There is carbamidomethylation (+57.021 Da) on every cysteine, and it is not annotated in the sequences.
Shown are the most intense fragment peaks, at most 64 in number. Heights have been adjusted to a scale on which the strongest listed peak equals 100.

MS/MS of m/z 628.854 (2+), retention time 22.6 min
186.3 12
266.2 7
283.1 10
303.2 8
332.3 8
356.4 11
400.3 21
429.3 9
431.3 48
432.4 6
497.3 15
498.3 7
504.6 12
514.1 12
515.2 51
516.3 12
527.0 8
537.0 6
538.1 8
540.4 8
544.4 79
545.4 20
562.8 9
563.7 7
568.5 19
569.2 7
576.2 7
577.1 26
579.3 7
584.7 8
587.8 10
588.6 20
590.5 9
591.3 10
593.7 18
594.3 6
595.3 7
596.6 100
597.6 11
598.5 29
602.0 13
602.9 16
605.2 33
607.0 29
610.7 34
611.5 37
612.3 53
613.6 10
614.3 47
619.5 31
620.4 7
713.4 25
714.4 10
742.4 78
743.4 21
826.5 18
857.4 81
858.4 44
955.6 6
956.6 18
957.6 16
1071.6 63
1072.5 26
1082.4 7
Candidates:
#1 GKDVDVVLQQR	firm, 99%
Modified residues: none; Formula: C53H93N17O18; Monoisotopic mass: 1255.6884 Da; Intensity explained: 54%; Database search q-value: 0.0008; Protein: Nuclear migration protein nudC (Tb07.5F10.150, Q57UQ9); Position in protein: 161-171; Species: Trypanosoma brucei; Neutral mass: 1255.693 Da; Stretches of unproven order: G1-K2
Peak labels: 857.4 is y7 | 544.4 is y4 | 742.4 is y6 | 1071.6 is y9 | 515.2 is b5 | 431.3 is y3 | 614.3 is b6 | 858.4 is y7 isotope | 619.5 is p-H2O^2+ | 1072.5 is y9 isotope | 713.4 is b7 | 743.4 is y6 isotope | 400.3 is b4 | 545.4 is y4 isotope | 826.5 is b8 | 956.6 is y8 | 497.3 is b5-H2O | 516.3 is b5 isotope | 186.3 is b2 | 283.1 is b3-H2O | 714.4 is b7 isotope | 429.3 is y7^2+ | 303.2 is y2 | 1082.4 is b10 | 432.4 is y3 isotope

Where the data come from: Sample organism: Trypanosoma brucei. Recorded for this sample: material: cell lysate; treatment: affinity pull-down with TbUMSBP2 bait; extract: high-salt eluate, SDS-PAGE gel band, tryptic digest. Enzymatic digestion was performed using trypsin. Note that the data were acquired on LTQ Orbitrap with CID fragmentation. Low-resolution MS/MS; allow 0.5 m/z on fragment masses.